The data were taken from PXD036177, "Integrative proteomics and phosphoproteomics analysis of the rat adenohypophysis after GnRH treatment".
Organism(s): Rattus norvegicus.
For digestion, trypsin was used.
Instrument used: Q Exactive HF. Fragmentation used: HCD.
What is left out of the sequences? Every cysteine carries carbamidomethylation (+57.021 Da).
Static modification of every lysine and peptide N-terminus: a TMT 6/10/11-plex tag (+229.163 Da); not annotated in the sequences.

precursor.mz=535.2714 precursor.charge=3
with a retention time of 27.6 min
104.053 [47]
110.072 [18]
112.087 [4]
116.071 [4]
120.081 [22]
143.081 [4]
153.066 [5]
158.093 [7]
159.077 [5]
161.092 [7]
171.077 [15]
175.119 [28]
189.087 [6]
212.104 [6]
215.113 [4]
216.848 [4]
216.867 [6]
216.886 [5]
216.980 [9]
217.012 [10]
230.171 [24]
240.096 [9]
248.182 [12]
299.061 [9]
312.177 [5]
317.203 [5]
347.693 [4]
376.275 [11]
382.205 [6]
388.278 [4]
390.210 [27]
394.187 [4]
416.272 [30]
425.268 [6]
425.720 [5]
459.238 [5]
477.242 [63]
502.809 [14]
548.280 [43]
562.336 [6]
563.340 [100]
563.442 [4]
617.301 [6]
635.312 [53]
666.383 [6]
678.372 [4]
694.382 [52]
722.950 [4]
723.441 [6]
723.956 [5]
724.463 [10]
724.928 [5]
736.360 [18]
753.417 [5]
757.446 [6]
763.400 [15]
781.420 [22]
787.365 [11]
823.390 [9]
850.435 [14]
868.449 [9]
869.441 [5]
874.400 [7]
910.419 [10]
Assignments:
y1 175.119
y4 390.210
y5 477.242
y6 548.280
y7 635.312
y8 736.360
y9 823.390
y10 910.419
b1 317.203
b2 416.272
b3 563.340
b4 694.382
b5 781.420
b6 868.449
y1-17 158.093
y2-17 215.113
y7-18 617.301
b5-18 763.400
b6-18 850.435
a2 388.278
a4 666.383
a5 753.417
int(SA) 159.077
int(ST-28) 161.092
int(ST-18) 171.077
int(ST) 189.087
imm M 104.053
imm R-17 112.087
imm F 120.081
cleaved tag 230.171
Best match: SVFMSSTSASGTGR
Probability: 99%
Modifications: only the fixed ones
Elemental formula: C63[13C]4H111N18[15N]O24S
Calculated mass: 1602.7875 Da
Intensity explained: 74%
Backbone bonds with an ion: 11 of 13
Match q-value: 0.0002
Stretches of unproven order: G11-G13